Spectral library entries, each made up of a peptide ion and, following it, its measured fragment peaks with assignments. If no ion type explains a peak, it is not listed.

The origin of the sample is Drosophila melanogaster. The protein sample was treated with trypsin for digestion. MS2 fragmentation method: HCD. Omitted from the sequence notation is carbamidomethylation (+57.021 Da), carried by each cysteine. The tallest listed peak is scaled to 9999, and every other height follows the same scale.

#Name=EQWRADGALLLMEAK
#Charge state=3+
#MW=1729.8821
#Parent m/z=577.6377
m/z	intensité	attribution
101.0718	1228	imm(Q)
102.0558	2056	a1
104.0538	2121	imm(M)
129.1029	7796	y1-H2O
130.0870	3030	y1-NH3
147.1134	4250	y1
159.0925	5899	imm(W)
200.1408	1537	y2-H2O
201.1244	4408	y2-NH3
218.1506	6388	y2
240.0987	1976	b2-H2O
329.1833	2731	y3-H2O
343.1743	1246	int RAD
478.2359	6340	y4
591.3216	9999	y5
687.3829	1519	y6-NH3
704.4046	8516	y6
800.4665	2490	y7-NH3
817.4906	2688	y7
825.3669	5287	b7-H2O
843.3871	1529	b7
896.4042	7898	b8-H2O
914.4189	4175	b8
1009.4876	4664	b9-H2O
1027.4967	3186	b9
1122.5825	1547	b10-H2O
Conf.: firm, 99%

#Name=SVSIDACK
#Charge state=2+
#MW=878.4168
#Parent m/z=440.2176
m/z	intensité	attribution
129.1030	536	y1-H2O
130.0870	166	y1-NH3
133.0438	257	imm(C(cam))
147.1135	396	y1
159.1136	9999	a2
173.1293	931	int SI-CO
187.1086	2005	b2
201.1243	358	int SI
232.0761	148	int AC
256.1307	289	b3-H2O
274.1411	261	b3
289.1341	262	y2-H2O
290.1183	137	y2-NH3
307.1446	1658	y2
316.1516	508	int SID
347.1043	238	int DAC
378.1823	1095	y3
387.1890	542	int SIDA
476.1829	114	y4-NH3
493.2097	1938	y4
606.2944	699	y5
675.3125	181	y6-H2O
693.3269	6137	y6
Conf.: firm, 99%